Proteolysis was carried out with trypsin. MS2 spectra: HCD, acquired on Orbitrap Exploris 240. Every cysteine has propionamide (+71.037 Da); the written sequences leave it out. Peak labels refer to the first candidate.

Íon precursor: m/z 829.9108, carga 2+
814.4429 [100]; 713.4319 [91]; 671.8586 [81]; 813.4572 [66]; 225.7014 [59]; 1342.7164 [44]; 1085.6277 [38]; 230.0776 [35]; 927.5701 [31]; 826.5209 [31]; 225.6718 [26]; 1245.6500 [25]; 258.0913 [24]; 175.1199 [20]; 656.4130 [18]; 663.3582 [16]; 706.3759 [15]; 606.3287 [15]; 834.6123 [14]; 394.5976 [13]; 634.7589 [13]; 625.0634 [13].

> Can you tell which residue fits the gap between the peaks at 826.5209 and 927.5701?
The step is 101.0492; threonine (T) has residue mass 101.0477 and matches it.

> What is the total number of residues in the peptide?
Its length is 16 residues.

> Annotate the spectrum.
175.12: y(1), 656.41: y(6), 713.43: y(7), 826.52: y(8), 927.57: y(9), 1245.65: y(12), 1342.72: y(13), 671.86: y(13)^2, 230.08: b(2), 663.36: y(13)-17^2, 706.38: y(14)-18^2

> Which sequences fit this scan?
NDSPCGSTIGPILASR
Probability: 99%

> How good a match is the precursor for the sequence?
By calculation the m/z is 829.9120, which means an error of -1.4 ppm.

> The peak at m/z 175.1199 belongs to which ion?
The identity of the m/z 175.1199 peak is y(1): the last residue (R), charge 1+.

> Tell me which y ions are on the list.
y1, y6, y7, y8, y9, y12 and y13.

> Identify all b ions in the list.
b2.